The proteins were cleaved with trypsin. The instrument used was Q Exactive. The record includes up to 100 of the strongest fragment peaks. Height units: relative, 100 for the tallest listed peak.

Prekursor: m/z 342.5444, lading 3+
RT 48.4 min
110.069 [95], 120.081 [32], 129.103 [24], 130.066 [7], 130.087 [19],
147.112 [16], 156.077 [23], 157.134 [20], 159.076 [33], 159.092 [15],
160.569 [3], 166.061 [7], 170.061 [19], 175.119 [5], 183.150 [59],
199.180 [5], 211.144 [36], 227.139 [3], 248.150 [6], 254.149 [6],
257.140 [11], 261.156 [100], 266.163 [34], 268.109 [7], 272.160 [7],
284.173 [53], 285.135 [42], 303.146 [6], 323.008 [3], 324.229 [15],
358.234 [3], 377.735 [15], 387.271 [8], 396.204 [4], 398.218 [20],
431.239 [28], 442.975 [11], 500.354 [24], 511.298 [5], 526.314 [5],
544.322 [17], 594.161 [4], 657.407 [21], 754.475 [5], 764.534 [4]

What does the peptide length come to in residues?
9 residues in total.

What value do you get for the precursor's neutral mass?
The expression (m/z − 1.00728) × 3 evaluates to 1024.611 Da.

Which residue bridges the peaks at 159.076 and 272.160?
A gap of 113.084 fits leucine or isoleucine (L/I), residue mass 113.084.

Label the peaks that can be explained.
| m/z | ion |
|---|---|
| 110.069 | imm(H) |
| 120.081 | imm(F) |
| 129.103 | y1-H2O |
| 130.087 | y1-NH3 |
| 147.112 | y1 |
| 159.076 | b2 |
| 254.149 | b3-H2O |
| 266.163 | y2-H2O |
| 272.160 | b3 |
| 284.173 | y2 |
| 324.229 | int LPL |
| 377.735 | y6²⁺ |
| 398.218 | int LFH |
| 431.239 | y3 |
| 526.314 | y4-H2O |
| 544.322 | y4 |
| 657.407 | y5 |

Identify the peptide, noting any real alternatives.
- SALPLLFHK, 0.99